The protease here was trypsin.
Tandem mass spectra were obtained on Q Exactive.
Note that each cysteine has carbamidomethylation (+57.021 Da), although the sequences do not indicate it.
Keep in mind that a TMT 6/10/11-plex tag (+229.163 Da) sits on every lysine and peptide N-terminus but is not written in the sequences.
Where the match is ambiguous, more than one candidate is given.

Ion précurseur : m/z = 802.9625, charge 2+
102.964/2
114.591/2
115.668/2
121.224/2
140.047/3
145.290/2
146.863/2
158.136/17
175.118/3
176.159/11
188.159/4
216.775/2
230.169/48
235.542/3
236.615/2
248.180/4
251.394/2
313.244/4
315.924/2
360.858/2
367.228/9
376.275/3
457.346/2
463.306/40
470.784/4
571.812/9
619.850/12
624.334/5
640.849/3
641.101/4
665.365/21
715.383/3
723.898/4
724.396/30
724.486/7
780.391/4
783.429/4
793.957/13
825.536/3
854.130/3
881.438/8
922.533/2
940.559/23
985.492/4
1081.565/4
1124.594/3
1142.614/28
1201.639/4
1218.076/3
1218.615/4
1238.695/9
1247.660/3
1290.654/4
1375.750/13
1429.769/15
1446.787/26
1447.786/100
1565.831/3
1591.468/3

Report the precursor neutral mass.
Result 1603.910 Da; calc: (m/z − 1.00728) × 2.

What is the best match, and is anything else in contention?
HKTDSDSK (0.99)

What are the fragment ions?
whole tag 230.17, b(1) 367.23, y(1) 376.28, y(2) 463.31, b(4)²⁺ 470.78, b(6)²⁺ 571.81, y(7)²⁺ 619.85, y(4) 665.37, b(2) 724.49, y(5) 780.39, parent-H2O²⁺ 793.96, b(3) 825.54, y(6) 881.44, b(4) 940.56, b(6) 1142.61, y(7) 1238.70